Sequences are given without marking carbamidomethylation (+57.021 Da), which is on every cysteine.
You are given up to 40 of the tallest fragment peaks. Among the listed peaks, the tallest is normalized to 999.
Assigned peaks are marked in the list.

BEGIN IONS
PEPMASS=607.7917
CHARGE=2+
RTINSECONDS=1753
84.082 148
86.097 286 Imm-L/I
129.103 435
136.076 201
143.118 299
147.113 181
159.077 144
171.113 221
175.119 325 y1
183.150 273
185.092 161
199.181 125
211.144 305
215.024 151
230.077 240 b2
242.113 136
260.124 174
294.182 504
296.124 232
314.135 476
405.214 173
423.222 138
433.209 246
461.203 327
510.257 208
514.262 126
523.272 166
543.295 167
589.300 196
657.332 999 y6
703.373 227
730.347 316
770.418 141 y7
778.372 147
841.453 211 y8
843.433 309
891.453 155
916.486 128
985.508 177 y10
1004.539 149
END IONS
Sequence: NDGSALPQEAGR
Confidence: probable
Competing matches: none
PTMs: none; Molecular formula: C48H79N17O20; Intensity explained: 24%; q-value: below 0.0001; Source protein: Uncharacterized protein (Esi_0012_0033, D8LDF5); Organism: Ectocarpus siliculosus; Observed mass: 1213.569 Da

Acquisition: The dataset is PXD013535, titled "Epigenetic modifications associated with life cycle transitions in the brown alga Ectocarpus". organism=Ectocarpus siliculosus. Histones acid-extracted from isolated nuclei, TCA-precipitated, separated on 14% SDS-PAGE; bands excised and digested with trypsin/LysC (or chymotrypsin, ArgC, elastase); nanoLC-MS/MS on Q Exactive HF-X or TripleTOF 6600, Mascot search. Recorded for this sample: strain: Ec32; material: histones from isolated nuclei; extract: acid-extracted histones, SDS-PAGE gel band, protease digest. The digestion used trypsin. The mass spectrometer used was Q Exactive HF-X, with HCD as the fragmentation method.